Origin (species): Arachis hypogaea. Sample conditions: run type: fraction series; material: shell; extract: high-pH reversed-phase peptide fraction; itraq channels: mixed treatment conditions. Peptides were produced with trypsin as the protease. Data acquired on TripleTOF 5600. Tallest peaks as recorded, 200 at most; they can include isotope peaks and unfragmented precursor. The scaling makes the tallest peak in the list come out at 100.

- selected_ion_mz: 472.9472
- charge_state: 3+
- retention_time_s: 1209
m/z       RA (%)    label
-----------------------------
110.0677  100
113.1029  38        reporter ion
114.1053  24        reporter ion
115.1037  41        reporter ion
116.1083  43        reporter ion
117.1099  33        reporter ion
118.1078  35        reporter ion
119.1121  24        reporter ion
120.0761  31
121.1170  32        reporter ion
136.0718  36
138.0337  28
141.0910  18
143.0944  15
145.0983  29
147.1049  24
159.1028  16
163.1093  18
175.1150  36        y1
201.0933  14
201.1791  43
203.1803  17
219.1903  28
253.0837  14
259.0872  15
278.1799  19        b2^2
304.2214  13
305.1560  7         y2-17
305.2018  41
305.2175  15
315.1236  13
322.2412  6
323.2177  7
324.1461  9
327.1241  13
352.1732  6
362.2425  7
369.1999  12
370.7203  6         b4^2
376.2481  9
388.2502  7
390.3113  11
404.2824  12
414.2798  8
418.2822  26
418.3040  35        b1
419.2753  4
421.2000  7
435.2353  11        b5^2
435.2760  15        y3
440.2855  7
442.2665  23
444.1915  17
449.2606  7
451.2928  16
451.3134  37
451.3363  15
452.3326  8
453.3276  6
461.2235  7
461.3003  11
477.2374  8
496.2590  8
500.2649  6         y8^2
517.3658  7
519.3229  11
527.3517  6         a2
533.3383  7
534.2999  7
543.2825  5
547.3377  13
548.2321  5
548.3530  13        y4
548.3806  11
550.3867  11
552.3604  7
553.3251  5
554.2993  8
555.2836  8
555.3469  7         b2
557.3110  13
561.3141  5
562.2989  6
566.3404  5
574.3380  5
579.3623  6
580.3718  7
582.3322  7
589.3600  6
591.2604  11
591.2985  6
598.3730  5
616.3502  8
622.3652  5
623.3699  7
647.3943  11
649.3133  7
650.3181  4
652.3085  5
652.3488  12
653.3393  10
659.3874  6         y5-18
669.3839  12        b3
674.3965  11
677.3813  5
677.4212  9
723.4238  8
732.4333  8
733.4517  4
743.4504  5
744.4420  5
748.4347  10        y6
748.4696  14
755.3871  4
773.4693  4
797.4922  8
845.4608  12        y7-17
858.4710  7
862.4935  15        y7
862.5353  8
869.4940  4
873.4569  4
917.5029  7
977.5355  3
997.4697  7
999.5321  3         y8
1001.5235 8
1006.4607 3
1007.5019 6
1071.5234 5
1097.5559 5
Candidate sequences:
#1 (itraq8)-IHNAEILFR	0.90
Mods: an iTRAQ 8-plex tag on the N-terminus | Molecular formula: C58[13C]7H105N18[15N]O16 | Monoisotopic mass: 1415.8192 Da | Precursor mass error: +0.4 ppm | Backbone bonds with an ion: 7 of 8 | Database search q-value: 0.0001 | Precursor neutral mass: 1415.820 Da | Stretches of unproven order: L7-F8